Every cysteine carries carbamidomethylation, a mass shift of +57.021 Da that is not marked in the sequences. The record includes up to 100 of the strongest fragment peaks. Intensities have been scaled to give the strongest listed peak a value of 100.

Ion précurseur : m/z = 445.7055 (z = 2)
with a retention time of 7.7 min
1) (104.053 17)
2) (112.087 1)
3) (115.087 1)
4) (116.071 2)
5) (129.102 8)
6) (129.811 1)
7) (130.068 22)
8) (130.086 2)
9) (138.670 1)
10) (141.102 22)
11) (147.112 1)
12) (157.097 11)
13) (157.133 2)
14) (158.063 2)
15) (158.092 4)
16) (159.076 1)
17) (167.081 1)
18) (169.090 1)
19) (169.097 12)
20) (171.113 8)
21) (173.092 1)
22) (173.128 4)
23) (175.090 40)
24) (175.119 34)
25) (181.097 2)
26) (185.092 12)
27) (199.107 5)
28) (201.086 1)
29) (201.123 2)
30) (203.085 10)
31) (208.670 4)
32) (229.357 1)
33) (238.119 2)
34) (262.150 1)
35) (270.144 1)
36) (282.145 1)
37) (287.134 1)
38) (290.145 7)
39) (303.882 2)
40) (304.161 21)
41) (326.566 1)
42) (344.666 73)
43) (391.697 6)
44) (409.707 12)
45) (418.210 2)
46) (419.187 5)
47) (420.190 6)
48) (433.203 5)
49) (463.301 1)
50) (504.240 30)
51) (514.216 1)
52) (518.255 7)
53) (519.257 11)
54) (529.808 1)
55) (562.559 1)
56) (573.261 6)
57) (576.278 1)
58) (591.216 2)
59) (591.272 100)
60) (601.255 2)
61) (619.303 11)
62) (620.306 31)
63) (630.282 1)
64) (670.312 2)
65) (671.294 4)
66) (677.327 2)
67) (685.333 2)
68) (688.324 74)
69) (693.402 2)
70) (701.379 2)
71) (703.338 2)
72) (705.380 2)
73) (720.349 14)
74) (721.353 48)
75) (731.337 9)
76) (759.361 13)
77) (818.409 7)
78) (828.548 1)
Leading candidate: MAPSAEER
Confidence: almost certain, 99%
Lower-ranked matches: -
PTMs: none
Elemental formula: C35H59N11O14S
Theoretical neutral mass: 889.3964 Da
Precursor error: +0.1 ppm
Bond coverage: 7 of 7
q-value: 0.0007
Protein match: Acyl-coenzyme A thioesterase 9, mitochondrial (ACOT9, Q9Y305)
Location: 251-258
Species: Homo sapiens
Measured neutral mass: 889.396 Da
Residues the ladder does not order: none
Fragment assignments: immonium M (104.053); immonium R-17 (112.087); internal AP-28 (141.102); internal PS-28 (157.097); y(1)-17 (158.092); internal SA (159.076); internal PS-18 (167.081); internal AP (169.097); internal AE-28 (173.092); a(2) (175.090); y(1) (175.119); internal PS (185.092); internal AE (201.086); b(2) (203.085); y(2)-17 (287.134); y(2) (304.161); y(6)^2 (344.666); y(3) (433.203); y(4) (504.240); internal PSAEE (514.216); y(5)-18 (573.261); y(5) (591.272); y(6)-18 (670.312); y(6)-17 (671.294); y(6) (688.324); y(7) (759.361)

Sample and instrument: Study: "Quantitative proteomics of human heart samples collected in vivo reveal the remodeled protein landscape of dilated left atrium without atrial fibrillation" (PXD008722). Sampled organism(s): Homo sapiens. Conditions of this sample: material: right atrium biopsy; clinical group: mitral valve regurgitation; fraction: 4. The protease here was trypsin. The mass spectrometer used was Q Exactive, with HCD as the fragmentation method.